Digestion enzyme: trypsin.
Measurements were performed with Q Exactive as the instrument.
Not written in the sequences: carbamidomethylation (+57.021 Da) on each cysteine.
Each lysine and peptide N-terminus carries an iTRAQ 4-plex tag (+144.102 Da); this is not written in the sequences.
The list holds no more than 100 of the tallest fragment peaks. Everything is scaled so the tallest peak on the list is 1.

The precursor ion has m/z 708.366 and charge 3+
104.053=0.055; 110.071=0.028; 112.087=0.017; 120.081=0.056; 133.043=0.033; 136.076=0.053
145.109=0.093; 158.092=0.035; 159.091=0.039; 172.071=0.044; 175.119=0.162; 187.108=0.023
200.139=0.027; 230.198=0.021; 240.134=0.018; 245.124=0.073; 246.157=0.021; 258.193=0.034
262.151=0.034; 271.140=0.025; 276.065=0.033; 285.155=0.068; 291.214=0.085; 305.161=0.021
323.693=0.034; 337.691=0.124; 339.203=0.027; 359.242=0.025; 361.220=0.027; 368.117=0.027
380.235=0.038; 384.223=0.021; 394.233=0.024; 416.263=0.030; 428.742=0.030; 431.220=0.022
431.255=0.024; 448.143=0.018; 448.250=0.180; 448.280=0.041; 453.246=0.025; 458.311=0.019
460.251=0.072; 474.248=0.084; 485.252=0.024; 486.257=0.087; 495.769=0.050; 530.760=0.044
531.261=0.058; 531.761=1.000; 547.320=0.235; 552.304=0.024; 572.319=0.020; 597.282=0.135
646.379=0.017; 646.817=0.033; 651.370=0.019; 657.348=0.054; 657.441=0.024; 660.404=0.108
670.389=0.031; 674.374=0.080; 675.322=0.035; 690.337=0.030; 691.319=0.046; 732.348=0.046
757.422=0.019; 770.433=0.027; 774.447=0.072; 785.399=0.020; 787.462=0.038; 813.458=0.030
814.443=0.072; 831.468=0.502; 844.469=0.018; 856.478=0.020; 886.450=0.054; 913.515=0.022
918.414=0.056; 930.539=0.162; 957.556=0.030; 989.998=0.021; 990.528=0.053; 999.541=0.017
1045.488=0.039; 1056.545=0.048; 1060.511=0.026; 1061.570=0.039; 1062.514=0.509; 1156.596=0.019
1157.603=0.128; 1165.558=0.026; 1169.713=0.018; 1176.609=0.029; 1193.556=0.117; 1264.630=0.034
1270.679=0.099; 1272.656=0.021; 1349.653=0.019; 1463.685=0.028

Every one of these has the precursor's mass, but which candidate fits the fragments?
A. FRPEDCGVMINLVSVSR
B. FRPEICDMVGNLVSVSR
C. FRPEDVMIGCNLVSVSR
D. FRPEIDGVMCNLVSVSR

Candidate B, FRPEICDMVGNLVSVSR. Ion matches (b and y): 14 for A, 26 for B, 14 for C and 16 for D.

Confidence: 0.99
Ions assigned: {"M immonium": 104.053, "R-NH3 immonium": 112.087, "F immonium": 120.081, "C(cam) immonium": 133.043, "whole tag": 145.109, "y1-NH3+": 158.092, "int GN": 172.071, "y1+": 175.119, "int VS": 187.108, "y2-NH3+": 245.124, "y2+": 262.151, "int VGN": 271.140, "int CD": 276.065, "int GNL": 285.155, "b4++": 337.691, "y3+": 361.220, "int VGNL": 384.223, "b5++": 394.233, "b2-NH3+": 431.255, "y4+": 448.250, "b2+": 448.280, "b6++": 474.248, "b7++": 531.761, "y5+": 547.320, "b8++": 597.282, "a4+": 646.379, "b9++": 646.817, "b4-NH3+": 657.348, "y6+": 660.404, "b4+": 674.374, "b10++": 675.322, "b11++": 732.348, "y7-NH3+": 757.422, "b5-NH3+": 770.433, "y7+": 774.447, "b5+": 787.462, "y8-H2O+": 813.458, "y8-NH3+": 814.443, "y8+": 831.468, "y9-NH3+": 913.515, "y9+": 930.539, "b7-NH3+": 1045.488, "y10+": 1061.570, "b7+": 1062.514, "a8+": 1165.558, "y11+": 1176.609, "b8+": 1193.556, "b10+": 1349.653, "b11+": 1463.685}